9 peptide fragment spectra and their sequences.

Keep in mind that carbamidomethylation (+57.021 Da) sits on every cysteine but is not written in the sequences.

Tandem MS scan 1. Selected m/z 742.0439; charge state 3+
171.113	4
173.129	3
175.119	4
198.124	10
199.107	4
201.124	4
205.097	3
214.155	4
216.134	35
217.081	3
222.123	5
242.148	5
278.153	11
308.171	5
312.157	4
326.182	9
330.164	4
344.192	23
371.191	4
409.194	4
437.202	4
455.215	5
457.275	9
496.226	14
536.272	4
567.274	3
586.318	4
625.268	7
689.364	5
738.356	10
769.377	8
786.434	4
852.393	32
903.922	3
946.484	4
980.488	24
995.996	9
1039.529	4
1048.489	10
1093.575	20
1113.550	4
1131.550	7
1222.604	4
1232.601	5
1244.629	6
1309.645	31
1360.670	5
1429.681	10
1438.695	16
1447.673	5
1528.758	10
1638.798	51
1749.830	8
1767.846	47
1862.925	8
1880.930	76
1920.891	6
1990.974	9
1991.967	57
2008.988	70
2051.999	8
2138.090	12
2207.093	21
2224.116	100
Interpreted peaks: 278.153 -> y2, 409.194 -> y3, 205.097 -> y3 2+, 496.226 -> y4, 625.268 -> y5, 738.356 -> y6, 852.393 -> y7, 980.488 -> y8, 1093.575 -> y9, 1222.604 -> y10, 1309.645 -> y11, 1438.695 -> y12, 769.377 -> y13 2+, 1638.798 -> y14, 1767.846 -> y15, 1880.930 -> y16, 2008.988 -> y17, 216.134 -> b2, 344.192 -> b3, 457.275 -> b4, 586.318 -> b5, 786.434 -> b7, 1131.550 -> b10, 1244.629 -> b11, 1749.830 -> y15-H2O, 1862.925 -> y16-H2O, 1990.974 -> y17-H2O, 1991.967 -> y17-NH3, 995.996 -> y17-H2O 2+, 198.124 -> b2-H2O, 199.107 -> b2-NH3, 326.182 -> b3-H2O, 1113.550 -> b10-H2O, 2224.116 -> prec, 173.129 -> internal-TV-CO, 201.124 -> internal-TV, 214.155 -> internal-QL-CO, 217.081 -> internal-ES, 242.148 -> internal-QL, 312.157 -> internal-ETV-H2O, 330.164 -> internal-ETV, 371.191 -> internal-QLE
Putative IDs:
  SKQLETVESELKNLESMMK | very high
Modified residues: none
Calculated monoisotopic mass: 2223.1127 Da
Error: -1.3 ppm
Intensity explained: 84%
Cleavages seen: 16 of 18
Measured neutral mass: 2223.110 Da

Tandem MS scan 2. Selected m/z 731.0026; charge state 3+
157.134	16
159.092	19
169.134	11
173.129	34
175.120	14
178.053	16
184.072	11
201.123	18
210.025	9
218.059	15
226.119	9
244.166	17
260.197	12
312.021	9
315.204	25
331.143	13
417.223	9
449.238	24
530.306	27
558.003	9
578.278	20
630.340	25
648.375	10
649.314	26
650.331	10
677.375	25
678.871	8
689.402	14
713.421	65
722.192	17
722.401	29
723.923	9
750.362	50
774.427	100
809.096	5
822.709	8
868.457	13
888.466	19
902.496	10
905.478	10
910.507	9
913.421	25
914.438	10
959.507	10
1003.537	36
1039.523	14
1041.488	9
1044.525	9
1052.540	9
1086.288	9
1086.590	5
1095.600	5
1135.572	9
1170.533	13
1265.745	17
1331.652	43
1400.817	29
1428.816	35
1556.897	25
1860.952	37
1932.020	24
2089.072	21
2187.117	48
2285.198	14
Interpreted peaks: 449.238 -> y5, 578.278 -> y6, 649.314 -> y7, 750.362 -> y8, 913.421 -> y9, 1041.488 -> y10, 1170.533 -> y11, 201.123 -> b2, 159.092 -> y3-H2O 2+, 173.129 -> a2
Putative IDs:
  TVWNYGNSVEQYTAEGGTSK | high
Modified residues: none
Calculated monoisotopic mass: 2189.9865 Da
Error: -0.3 ppm
Intensity explained: 19%
Cleavages seen: 8 of 19
Measured neutral mass: 2189.986 Da

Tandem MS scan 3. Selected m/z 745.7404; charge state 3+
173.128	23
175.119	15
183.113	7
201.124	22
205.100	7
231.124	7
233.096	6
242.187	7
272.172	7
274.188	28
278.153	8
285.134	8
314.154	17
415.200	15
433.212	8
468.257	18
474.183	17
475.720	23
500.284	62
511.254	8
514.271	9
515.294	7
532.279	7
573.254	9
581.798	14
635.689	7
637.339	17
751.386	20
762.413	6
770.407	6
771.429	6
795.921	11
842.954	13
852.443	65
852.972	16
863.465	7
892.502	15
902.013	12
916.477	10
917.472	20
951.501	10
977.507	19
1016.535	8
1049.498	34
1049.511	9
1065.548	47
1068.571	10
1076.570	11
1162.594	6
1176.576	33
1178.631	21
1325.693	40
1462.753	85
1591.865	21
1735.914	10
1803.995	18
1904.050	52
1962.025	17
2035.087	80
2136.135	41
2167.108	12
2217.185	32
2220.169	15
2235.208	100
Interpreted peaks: 175.119 -> y1, 274.188 -> y2, 500.284 -> y4, 637.339 -> y5, 751.386 -> y6, 951.501 -> y8, 1065.548 -> y9, 1178.631 -> y10, 1325.693 -> y11, 1462.753 -> y12, 795.921 -> y13 2+, 902.013 -> y15 2+, 1904.050 -> y16, 2035.087 -> y17, 2136.135 -> y18, 1068.571 -> y18 2+, 201.124 -> b2, 433.212 -> b4, 532.279 -> b5, 1735.914 -> b15, 1962.025 -> b17, 183.113 -> b2-H2O, 314.154 -> b3-H2O, 415.200 -> b4-H2O, 514.271 -> b5-H2O, 892.502 -> b8-H2O, 173.128 -> a2, 2235.208 -> prec, 205.100 -> internal-TM-CO, 233.096 -> internal-TM, 242.187 -> internal-LK, 285.134 -> internal-HF
Putative IDs:
  VTMTVLKHFINVTNHPEVR | very high
Modified residues: none
Calculated monoisotopic mass: 2234.1994 Da
Error: -0.0 ppm
Intensity explained: 63%
Cleavages seen: 16 of 18
Measured neutral mass: 2234.199 Da

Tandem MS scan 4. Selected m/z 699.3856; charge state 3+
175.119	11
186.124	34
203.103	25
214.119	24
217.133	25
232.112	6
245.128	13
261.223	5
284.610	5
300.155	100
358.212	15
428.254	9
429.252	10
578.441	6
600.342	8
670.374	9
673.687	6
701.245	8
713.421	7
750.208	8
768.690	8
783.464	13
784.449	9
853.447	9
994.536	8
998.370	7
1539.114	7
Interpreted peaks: 203.103 -> y2, 300.155 -> y3, 428.254 -> y4, 670.374 -> y6, 783.464 -> y7, 214.119 -> b2, 186.124 -> a2, 217.133 -> internal-PF-CO, 245.128 -> internal-PF, 358.212 -> internal-PFL, 429.252 -> internal-LAPF, 600.342 -> internal-PFLIE, 713.421 -> internal-PFLIEL
Putative IDs:
  NVDVASWLAPFLIELKPPS | high
Modified residues: none
Calculated monoisotopic mass: 2095.1354 Da
Error: -0.2 ppm
Intensity explained: 74%
Cleavages seen: 6 of 18
Measured neutral mass: 2095.135 Da

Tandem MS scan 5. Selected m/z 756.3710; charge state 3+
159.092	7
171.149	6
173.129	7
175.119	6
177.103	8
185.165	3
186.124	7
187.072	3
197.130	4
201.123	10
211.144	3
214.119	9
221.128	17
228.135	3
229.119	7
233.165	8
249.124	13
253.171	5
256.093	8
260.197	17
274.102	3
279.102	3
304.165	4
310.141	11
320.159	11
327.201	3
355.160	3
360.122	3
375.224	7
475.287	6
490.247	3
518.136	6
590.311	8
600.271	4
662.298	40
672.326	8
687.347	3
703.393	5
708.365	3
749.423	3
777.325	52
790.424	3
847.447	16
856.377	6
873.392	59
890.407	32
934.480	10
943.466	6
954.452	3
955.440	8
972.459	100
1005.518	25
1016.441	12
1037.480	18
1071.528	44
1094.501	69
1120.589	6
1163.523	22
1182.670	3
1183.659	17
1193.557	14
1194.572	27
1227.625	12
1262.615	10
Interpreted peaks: 260.197 -> y2, 475.287 -> y4, 590.311 -> y5, 703.393 -> y6, 790.424 -> y7, 847.447 -> y8, 934.480 -> y9, 1005.518 -> y10, 201.123 -> b2, 600.271 -> b5, 1016.441 -> b9, 1163.523 -> b10, 173.129 -> a2
Putative IDs:
  SLDFHPFGDFVASGSLDTNLK | very high
Modified residues: none
Calculated monoisotopic mass: 2266.0906 Da
Error: +0.2 ppm
Intensity explained: 17%
Cleavages seen: 12 of 20
Measured neutral mass: 2266.091 Da

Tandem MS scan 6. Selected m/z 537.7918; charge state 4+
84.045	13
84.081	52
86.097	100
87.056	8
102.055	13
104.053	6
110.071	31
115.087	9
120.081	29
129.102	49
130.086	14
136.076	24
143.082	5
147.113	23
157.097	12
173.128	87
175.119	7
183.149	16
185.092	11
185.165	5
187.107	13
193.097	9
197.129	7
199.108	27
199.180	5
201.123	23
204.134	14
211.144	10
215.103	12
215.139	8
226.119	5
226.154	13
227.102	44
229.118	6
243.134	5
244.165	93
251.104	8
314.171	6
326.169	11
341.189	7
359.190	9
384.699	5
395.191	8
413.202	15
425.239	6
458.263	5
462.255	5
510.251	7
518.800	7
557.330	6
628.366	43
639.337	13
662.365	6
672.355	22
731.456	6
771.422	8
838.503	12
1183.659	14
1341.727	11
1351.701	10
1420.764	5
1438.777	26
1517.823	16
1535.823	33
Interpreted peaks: 147.113 -> y1, 204.134 -> y2, 341.189 -> y3, 462.255 -> y8 2+, 518.800 -> y9 2+, 1183.659 -> y10, 1341.727 -> y12, 1438.777 -> y13, 1535.823 -> y14, 201.123 -> b2, 129.102 -> y1-H2O, 130.086 -> y1-NH3, 187.107 -> y2-NH3, 662.365 -> y12-H2O 2+, 1420.764 -> y13-H2O, 1517.823 -> y14-H2O, 173.128 -> a2, 157.097 -> internal-SP-CO, 183.149 -> internal-LP-CO, 185.092 -> internal-SP, 197.129 -> internal-LT-H2O, 199.108 -> internal-PE-CO, 211.144 -> internal-LP, 215.139 -> internal-LT, 227.102 -> internal-PE, 229.118 -> internal-EV, 326.169 -> internal-PEV, 413.202 -> internal-PEVS, 84.045 -> E-H2O immonium, 84.081 -> K-NH3 immonium, 86.097 -> L/I immonium, 102.055 -> E immonium, 110.071 -> H immonium, 120.081 -> F immonium
Putative IDs:
  SLPEVSPPSAFLDRPLTHGK | very high
Modified residues: none
Calculated monoisotopic mass: 2147.1375 Da
Error: +0.3 ppm
Intensity explained: 67%
Cleavages seen: 10 of 19
Measured neutral mass: 2147.138 Da

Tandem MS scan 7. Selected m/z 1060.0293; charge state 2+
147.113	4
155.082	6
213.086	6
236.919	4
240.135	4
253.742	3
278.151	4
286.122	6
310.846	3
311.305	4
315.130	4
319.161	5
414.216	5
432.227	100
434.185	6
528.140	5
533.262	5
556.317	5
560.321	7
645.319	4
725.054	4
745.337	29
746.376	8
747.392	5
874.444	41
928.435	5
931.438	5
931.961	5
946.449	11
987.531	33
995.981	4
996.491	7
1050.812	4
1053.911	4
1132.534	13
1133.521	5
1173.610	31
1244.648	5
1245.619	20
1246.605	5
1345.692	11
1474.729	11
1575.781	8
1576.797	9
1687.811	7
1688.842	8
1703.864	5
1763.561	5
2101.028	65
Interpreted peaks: 147.113 -> y1, 278.151 -> y2, 432.227 -> y4, 560.321 -> y5, 746.376 -> y7, 874.444 -> y9, 987.531 -> y10, 1173.610 -> y11, 1244.648 -> y12, 1345.692 -> y13, 1474.729 -> y14, 1575.781 -> y15, 1703.864 -> y16, 995.981 -> y19 2+, 645.319 -> b6, 946.449 -> b9, 1132.534 -> b10, 1245.619 -> b11, 1687.811 -> b16, 414.216 -> y4-H2O, 240.135 -> b2-H2O, 928.435 -> b9-H2O, 155.082 -> internal-PG, 286.122 -> internal-PGM, 315.130 -> internal-GAGE, 1576.797 -> y15 13C
Putative IDs:
  KESAQTETAWIGAGEKPGMK | very high
Modified residues: none
Calculated monoisotopic mass: 2118.0416 Da
Error: +1.2 ppm
Intensity explained: 65%
Cleavages seen: 14 of 19
Measured neutral mass: 2118.044 Da

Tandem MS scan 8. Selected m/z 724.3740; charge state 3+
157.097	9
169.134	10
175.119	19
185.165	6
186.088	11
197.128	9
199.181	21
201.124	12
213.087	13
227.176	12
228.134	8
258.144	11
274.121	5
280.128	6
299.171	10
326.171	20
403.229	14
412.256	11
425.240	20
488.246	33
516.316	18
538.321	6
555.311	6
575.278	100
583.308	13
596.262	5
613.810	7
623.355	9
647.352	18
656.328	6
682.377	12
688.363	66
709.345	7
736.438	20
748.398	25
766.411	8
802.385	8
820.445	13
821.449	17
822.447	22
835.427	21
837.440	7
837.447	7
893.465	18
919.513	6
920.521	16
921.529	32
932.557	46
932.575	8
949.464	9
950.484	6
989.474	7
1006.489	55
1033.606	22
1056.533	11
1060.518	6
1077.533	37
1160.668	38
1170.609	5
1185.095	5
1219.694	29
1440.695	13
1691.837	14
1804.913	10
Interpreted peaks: 175.119 -> y1, 488.246 -> y4, 575.278 -> y5, 688.363 -> y6, 835.427 -> y7, 1006.489 -> y9, 1077.533 -> y10, 258.144 -> b3, 583.308 -> b6, 682.377 -> b7, 989.474 -> y9-NH3, 555.311 -> a6, 326.171 -> internal-LPD, 425.240 -> internal-PDIV, 538.321 -> internal-PDIVI
Putative IDs:
  SGLPDIVINNAAGNFISPSER | very high
Modified residues: none
Calculated monoisotopic mass: 2170.1018 Da
Error: -0.8 ppm
Intensity explained: 40%
Cleavages seen: 10 of 20
Measured neutral mass: 2170.100 Da

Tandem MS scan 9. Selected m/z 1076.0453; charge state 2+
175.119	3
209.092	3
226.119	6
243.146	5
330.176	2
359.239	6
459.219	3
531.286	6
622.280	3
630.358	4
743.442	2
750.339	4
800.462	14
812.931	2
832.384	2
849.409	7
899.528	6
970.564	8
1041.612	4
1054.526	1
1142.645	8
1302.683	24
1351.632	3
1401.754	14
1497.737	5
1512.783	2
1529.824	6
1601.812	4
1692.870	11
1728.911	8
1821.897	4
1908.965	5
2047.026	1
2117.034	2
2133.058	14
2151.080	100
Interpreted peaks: 175.119 -> y1, 359.239 -> y3, 531.286 -> y5, 630.358 -> y6, 743.442 -> y7, 800.462 -> y8, 899.528 -> y9, 970.564 -> y10, 1041.612 -> y11, 1142.645 -> y12, 1302.683 -> y13, 1401.754 -> y14, 1529.824 -> y15, 1692.870 -> y16, 1821.897 -> y17, 1908.965 -> y18, 243.146 -> b2, 330.176 -> b3, 459.219 -> b4, 622.280 -> b5, 750.339 -> b6, 849.409 -> b7, 1351.632 -> b12, 1512.783 -> y15-NH3, 226.119 -> b2-NH3, 832.384 -> b7-NH3, 2151.080 -> prec
Putative IDs:
  NKSEYQVCTAAVGLVGDIAR | very high
Modified residues: only the fixed ones
Calculated monoisotopic mass: 2150.0790 Da
Error: -1.4 ppm
Intensity explained: 87%
Cleavages seen: 16 of 19
Measured neutral mass: 2150.076 Da

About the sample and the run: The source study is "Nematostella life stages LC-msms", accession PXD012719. Species sampled: Nematostella vectensis. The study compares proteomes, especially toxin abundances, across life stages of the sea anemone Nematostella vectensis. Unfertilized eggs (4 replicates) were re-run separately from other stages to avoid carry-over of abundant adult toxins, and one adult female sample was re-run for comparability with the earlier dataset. Digested with trypsin. MS instrument: Q Exactive. Where isotope peaks gave a fragment's charge, it was converted to its singly charged m/z.